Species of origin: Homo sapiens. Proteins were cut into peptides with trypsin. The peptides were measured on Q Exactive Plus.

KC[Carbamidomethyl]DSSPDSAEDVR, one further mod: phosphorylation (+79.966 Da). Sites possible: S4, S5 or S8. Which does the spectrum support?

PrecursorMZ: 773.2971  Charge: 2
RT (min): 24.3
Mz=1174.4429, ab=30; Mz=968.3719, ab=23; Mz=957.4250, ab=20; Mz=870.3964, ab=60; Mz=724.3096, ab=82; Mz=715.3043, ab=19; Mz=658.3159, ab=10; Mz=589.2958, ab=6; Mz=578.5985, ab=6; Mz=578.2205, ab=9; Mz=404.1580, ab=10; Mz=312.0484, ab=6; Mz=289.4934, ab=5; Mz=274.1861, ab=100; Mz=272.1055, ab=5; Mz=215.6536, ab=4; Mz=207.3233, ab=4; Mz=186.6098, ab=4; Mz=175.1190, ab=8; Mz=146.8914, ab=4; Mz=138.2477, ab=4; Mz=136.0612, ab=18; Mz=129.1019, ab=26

The modified site is S8, giving KC[Carbamidomethyl]DSSPDS[Phospho]AEDVR. S8, not S5, is consistent with b5 at 578.2205 and y8 at 968.3719. b5 at 578.2205 and y8 at 968.3719 will fit S8 but will not fit S4.

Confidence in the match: 99%
Ions assigned: y1 (175.1190) | b2-NH3 (272.1055) | y2 (274.1861) | b3 (404.1580) | b5 (578.2205) | y5 (589.2958) | y6-H3PO4 (658.3159) | parent-H3PO4^2+ (724.3096) | y8-H3PO4 (870.3964) | y9-H3PO4 (957.4250) | y8 (968.3719) | b11-H3PO4 (1174.4429)